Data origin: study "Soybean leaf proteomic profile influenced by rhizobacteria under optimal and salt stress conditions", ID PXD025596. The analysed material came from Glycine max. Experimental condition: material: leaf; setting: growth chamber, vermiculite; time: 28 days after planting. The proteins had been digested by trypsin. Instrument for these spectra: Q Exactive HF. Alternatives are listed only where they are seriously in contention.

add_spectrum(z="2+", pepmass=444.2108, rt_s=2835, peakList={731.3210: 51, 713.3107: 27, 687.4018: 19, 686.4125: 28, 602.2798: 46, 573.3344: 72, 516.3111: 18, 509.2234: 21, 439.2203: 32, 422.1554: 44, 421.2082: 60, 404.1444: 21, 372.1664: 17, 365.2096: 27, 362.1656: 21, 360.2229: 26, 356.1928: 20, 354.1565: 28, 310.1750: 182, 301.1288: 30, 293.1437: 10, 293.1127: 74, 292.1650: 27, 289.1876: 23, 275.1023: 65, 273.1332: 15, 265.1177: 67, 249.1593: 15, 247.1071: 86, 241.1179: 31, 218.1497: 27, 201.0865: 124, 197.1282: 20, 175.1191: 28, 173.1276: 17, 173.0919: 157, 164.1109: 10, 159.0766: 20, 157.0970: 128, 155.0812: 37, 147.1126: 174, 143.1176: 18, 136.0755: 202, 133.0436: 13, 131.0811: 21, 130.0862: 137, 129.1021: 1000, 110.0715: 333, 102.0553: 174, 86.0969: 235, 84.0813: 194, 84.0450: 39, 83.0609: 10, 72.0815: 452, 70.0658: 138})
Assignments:
mz,ion
72.08,imm. V
84.05,imm. E-H2O
84.08,imm. K-NH3
102.06,imm. E
129.10,a2
130.09,y1-NH3
136.08,imm. Y
147.11,y1
157.10,b2
265.12,int EY-CO
275.10,int EY-H2O
292.17,y2-H2O
293.11,int EY
310.18,y2
404.14,int EYE-H2O
421.21,y3-H2O
422.16,int EYE
439.22,y3
602.28,y4
713.31,y5-H2O
731.32,y5
Best match: GVEYEYK (confident)
Mods: none; Mass error: -0.2 ppm; Intensity explained: 65%; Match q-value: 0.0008; Neutral mass: 886.407 Da; Order taken from the database: G1-V2